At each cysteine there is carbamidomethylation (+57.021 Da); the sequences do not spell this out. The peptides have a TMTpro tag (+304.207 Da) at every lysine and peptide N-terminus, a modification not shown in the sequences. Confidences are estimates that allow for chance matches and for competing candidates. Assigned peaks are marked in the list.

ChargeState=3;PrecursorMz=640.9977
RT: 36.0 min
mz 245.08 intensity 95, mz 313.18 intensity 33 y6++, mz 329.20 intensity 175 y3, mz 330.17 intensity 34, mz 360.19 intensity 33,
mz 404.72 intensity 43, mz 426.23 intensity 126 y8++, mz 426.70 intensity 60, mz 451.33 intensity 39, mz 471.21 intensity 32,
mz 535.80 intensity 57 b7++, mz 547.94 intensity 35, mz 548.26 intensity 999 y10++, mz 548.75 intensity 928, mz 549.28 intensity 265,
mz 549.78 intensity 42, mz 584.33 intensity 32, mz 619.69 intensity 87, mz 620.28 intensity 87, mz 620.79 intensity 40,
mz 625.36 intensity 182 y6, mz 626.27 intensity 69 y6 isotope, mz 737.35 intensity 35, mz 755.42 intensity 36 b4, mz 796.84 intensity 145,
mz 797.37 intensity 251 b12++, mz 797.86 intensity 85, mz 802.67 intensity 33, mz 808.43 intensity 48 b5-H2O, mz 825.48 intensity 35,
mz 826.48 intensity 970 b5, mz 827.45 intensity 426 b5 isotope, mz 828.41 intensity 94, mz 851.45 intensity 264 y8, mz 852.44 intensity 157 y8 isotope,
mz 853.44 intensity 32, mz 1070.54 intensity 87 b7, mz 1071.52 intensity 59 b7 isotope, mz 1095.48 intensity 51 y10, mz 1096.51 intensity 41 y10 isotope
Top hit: YVTSAPM[+15.9949]PEPQAPGR (0.90)
PTMs: oxidation on M7; Molecular formula: C78[13C]7H134N20[15N]2O26S; Theoretical neutral mass: 1919.9736 Da; Error: -1.2 ppm; Explained intensity: 64%; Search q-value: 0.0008

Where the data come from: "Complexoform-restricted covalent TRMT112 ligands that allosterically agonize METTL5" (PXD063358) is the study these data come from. Organism: Homo sapiens. The sample: strain: Ramos; material: cells; extract: streptavidin enrichment of probe-labelled proteins (protein-directed ABPP); method: TMT multiplex, MS3, Orbitrap; multiplexed conditions: DMSO or competitors FWG-1A, FWG-1B, FWG-2A, FWG-2B (50 µM, 3 h) followed by alkyne probes FWG-3A, FWG-3B, FWG-4A, FWG-4B (10 µM, 1 h); fraction: 07. Cleaved with trypsin. Fragmentation technique: CID. Fragments were measured at unit resolution, so match them within 0.5 m/z.